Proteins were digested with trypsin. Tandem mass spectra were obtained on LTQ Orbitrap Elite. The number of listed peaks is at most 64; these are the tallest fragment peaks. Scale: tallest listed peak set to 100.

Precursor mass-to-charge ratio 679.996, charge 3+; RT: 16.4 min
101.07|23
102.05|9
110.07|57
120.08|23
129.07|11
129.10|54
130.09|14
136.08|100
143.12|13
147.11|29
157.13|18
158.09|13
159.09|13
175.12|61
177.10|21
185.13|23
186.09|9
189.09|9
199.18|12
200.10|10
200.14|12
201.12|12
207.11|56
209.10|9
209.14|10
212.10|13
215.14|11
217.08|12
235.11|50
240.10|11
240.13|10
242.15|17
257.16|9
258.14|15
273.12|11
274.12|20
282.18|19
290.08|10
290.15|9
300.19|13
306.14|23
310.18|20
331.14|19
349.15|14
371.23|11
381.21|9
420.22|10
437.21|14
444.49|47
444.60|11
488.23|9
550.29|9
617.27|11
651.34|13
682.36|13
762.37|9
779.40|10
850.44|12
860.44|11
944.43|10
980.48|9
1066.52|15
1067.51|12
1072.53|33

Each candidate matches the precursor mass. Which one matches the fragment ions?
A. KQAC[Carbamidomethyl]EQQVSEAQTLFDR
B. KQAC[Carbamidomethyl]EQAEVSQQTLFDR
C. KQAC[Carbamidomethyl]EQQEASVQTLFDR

The answer is A. Totals of matched b and y ions: 11 for A, 9 for B and 9 for C.

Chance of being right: 99%
Peaks accounted for:
175.12: y_1
120.08: b_2-H2O²⁺
101.07: Q immonium
1066.52: y_9
437.21: y_3
651.34: y_5
158.09: y_1-NH3
850.44: y_7
273.12: y_2-NH3
617.27: b_5
779.40: y_6
240.13: b_2-NH3
290.15: y_2
257.16: b_2
102.05: E immonium
550.29: y_4
762.37: y_6-NH3
488.23: b_4